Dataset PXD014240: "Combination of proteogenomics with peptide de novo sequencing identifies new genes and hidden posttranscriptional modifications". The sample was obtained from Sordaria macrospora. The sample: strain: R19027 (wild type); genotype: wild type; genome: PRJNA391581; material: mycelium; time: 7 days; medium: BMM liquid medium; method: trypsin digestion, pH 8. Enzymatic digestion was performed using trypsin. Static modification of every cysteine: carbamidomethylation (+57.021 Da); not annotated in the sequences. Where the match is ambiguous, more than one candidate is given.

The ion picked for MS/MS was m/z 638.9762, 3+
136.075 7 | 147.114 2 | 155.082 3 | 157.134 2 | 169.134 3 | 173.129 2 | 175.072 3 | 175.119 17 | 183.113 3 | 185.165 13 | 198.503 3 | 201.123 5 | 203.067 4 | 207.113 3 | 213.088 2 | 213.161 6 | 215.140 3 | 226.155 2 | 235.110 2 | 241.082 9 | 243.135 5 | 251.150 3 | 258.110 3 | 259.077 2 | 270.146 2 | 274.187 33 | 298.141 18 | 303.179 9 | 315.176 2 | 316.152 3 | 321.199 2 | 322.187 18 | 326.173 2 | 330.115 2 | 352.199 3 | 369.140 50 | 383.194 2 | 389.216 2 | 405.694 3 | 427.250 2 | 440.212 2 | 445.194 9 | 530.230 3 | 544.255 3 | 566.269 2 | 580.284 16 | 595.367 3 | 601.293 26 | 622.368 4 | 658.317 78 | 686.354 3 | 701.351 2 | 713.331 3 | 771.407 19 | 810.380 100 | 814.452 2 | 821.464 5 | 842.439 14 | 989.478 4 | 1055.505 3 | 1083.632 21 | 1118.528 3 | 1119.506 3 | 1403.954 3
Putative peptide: DSIEVGPVEM(ox)ALGPDDVR
Match confidence: very strong
Other contenders: none found
Mods: oxidation on M10
Calculated monoisotopic mass: 1913.9041 Da
Share of listed intensity explained: 41%
Cleavages seen: 13 of 17
From protein: BZIP transcription factor (SMACR_01486, A0A8S8ZRY2)
Species: Sordaria macrospora
Observed mass: 1913.907 Da
Order not fixed by the main ion series: D1-S2, P7-V8, G13-D15
Matched peaks: {"175.072": "a2", "175.119": "y1", "203.067": "b2", "274.187": "y2", "298.141": "b3-H2O", "316.152": "b3", "326.173": "internal PVE", "383.194": "internal EVGP", "389.216": "y3", "445.194": "b4", "544.255": "b5", "601.293": "b6", "658.317": "y6", "771.407": "y7", "842.439": "y8", "989.478": "y9", "1118.528": "y10"}